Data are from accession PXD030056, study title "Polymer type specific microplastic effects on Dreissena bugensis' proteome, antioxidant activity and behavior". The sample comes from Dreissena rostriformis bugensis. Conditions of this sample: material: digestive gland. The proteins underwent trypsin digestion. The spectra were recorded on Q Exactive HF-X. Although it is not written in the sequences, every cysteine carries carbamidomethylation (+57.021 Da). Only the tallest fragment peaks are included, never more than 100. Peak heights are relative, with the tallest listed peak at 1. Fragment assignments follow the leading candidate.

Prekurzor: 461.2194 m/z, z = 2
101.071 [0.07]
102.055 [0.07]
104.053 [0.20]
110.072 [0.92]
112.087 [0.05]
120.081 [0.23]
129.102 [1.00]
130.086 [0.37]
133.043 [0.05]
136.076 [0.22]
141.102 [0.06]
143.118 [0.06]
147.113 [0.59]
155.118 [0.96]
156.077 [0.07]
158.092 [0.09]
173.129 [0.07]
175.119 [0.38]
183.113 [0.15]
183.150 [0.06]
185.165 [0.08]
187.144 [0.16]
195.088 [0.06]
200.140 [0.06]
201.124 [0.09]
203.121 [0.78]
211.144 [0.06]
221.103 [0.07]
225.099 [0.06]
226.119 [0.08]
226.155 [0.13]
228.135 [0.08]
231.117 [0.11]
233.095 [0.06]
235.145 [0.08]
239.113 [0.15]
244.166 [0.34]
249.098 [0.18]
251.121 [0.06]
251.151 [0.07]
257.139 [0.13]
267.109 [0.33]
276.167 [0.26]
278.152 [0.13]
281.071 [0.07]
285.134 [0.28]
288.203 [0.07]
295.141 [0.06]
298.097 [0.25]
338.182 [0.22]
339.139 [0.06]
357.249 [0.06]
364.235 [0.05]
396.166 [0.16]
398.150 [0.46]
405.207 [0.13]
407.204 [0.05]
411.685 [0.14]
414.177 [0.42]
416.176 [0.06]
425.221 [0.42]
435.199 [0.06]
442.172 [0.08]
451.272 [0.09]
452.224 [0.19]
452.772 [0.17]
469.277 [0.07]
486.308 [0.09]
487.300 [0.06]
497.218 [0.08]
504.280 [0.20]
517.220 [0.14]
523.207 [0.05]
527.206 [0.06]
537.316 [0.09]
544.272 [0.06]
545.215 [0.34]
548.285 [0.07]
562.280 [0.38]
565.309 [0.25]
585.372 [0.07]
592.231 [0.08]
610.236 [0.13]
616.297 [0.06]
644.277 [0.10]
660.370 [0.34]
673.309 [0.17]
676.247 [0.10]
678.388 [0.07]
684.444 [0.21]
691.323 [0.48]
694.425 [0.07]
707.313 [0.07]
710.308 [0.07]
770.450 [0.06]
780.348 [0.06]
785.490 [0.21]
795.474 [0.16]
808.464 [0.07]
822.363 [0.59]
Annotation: {"129.102": "y1-H2O+", "110.072": "imm(H)", "203.121": "a2+", "147.113": "y1+", "822.363": "y6+", "691.323": "y5+", "398.150": "int(MEH)", "425.221": "y3+", "414.177": "int(EHF)", "562.280": "y4+", "130.086": "y1-NH3+", "545.215": "int(MEHF)", "120.081": "imm(F)", "104.053": "imm(M)", "673.309": "y5-H2O+", "396.166": "int(EHF-H2O)", "411.685": "y6++", "278.152": "y2+", "231.117": "b2+", "497.218": "b4+", "102.055": "imm(E)", "544.272": "y4-H2O+", "416.176": "int(HFM)"}
Candidates, best first:
- VMEHFMK (confidence 99%)
PTMs: none
Formula: C41H64N10O10S2
Theoretical neutral mass: 920.4248 Da
Explained intensity: 45%
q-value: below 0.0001
Precursor neutral mass: 920.424 Da
Order not fixed by the main ion series: none